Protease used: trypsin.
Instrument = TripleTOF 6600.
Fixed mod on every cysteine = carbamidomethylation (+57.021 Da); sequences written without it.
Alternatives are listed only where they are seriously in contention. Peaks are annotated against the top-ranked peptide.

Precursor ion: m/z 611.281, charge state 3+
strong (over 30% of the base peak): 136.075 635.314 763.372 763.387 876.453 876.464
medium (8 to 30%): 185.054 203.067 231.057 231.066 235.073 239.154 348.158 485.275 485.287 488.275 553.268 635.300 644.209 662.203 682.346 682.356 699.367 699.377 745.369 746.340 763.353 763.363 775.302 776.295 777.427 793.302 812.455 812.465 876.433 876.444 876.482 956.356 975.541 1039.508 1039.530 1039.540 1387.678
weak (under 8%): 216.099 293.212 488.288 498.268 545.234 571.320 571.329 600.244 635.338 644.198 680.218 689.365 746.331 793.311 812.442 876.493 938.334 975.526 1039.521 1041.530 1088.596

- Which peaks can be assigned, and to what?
  488.29 (y4); 635.31 (y5); 763.37 (y6); 876.46 (y7); 1039.52 (y8); 231.06 (b2); 680.22 (b6); 793.30 (b7); 956.36 (b8); 571.32 (y5-CH4SO); 699.38 (y6-CH4SO); 746.34 (y6-NH3); 812.47 (y7-CH4SO); 975.53 (y8-CH4SO); 662.20 (b6-H2O); 775.30 (b7-H2O); 203.07 (a2); 348.16 (internal SM[+15.9949]L); 136.08 (imm(Y))

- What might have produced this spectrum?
  DDSQSM[+15.9949]LYLQM[+15.9949]NNLK
ID confidence: 0.99

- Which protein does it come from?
  Anti-lipoteichoic acid heavy chain variable region (Q2VR03), residues 75 to 89; it is shared, with other genes numbering 9.